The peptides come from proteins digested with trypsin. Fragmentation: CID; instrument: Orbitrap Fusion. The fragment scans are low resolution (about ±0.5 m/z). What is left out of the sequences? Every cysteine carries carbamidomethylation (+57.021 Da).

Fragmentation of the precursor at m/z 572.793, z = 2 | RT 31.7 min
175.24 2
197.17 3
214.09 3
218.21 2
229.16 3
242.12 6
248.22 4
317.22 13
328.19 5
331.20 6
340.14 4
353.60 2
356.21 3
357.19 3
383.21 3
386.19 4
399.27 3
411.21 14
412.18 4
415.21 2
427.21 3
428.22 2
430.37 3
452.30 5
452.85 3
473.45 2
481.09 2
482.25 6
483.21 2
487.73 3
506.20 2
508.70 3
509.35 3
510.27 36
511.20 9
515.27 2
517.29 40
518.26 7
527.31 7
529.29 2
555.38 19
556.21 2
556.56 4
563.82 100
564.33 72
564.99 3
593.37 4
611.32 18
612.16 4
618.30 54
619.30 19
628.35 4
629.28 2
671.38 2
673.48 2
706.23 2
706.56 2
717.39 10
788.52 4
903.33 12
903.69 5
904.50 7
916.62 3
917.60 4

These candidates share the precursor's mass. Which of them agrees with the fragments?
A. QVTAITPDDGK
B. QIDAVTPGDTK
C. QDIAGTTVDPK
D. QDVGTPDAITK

B
Match counts for b and y ions: 2 for A, 13 for B, 5 for C and 2 for D.

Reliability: very high
Ion assignments: 214.09 a2+, 242.12 b2+, 248.22 y2+, 340.14 b3-NH3+, 411.21 b4-NH3+, 412.18 b4-NH3+ isotope, 509.35 b5-H2O+, 510.27 b5-NH3+, 511.20 b5-NH3+ isotope, 517.29 y5+, 518.26 y5+ isotope, 527.31 b5+, 563.82 parent-H2O++, 611.32 b6-NH3+, 612.16 b6-NH3+ isotope, 618.30 y6+, 619.30 y6+ isotope, 628.35 b6+, 717.39 y7+, 788.52 y8+, 903.33 y9+